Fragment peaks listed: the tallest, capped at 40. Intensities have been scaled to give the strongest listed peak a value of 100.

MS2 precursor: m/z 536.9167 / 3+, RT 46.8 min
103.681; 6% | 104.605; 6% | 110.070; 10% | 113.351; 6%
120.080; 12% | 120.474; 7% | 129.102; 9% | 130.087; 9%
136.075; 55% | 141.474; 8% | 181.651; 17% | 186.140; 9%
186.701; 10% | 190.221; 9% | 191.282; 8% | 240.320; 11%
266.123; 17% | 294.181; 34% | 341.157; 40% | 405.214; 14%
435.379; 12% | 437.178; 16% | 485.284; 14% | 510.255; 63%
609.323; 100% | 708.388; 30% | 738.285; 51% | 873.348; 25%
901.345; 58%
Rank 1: AGHPMEDYVVSEFK 0.90
Modifications: none
Calculated monoisotopic mass: 1607.7290 Da
Error: -0.4 ppm
Cleavages seen: 6 of 13
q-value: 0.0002
Order not fixed by the main ion series: A1-H3, P4-D7, S11-E12, F13-K14
Assigned peaks:
103.681; 6% = n/a | 104.605; 6% = n/a | 110.070; 10% = immonium H | 113.351; 6% = n/a
120.080; 12% = immonium F | 120.474; 7% = n/a | 129.102; 9% = y1-H2O | 130.087; 9% = y1-NH3
136.075; 55% = immonium Y | 141.474; 8% = n/a | 181.651; 17% = n/a | 186.140; 9% = n/a
186.701; 10% = n/a | 190.221; 9% = n/a | 191.282; 8% = n/a | 240.320; 11% = n/a
266.123; 17% = b3 | 294.181; 34% = y2 | 341.157; 40% = n/a | 405.214; 14% = y3-H2O
435.379; 12% = n/a | 437.178; 16% = n/a | 485.284; 14% = n/a | 510.255; 63% = y4
609.323; 100% = y5 | 708.388; 30% = y6 | 738.285; 51% = b7 | 873.348; 25% = a8
901.345; 58% = b8

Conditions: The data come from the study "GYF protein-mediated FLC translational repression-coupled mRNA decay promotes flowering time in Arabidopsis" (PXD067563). In terms of species, the sample is from Arabidopsis thaliana. Conditions of this sample: material: seedlings; time: 1 week old; genotype: gyf-1 complemented with pGYF1-GYF1-GFP; treatment: GFP-Trap pull-down; extract: GFP-Trap immunoprecipitate, on-bead digest. Proteins were subjected to digestion with trypsin. Fragment spectra were generated by HCD and measured on Orbitrap Eclipse.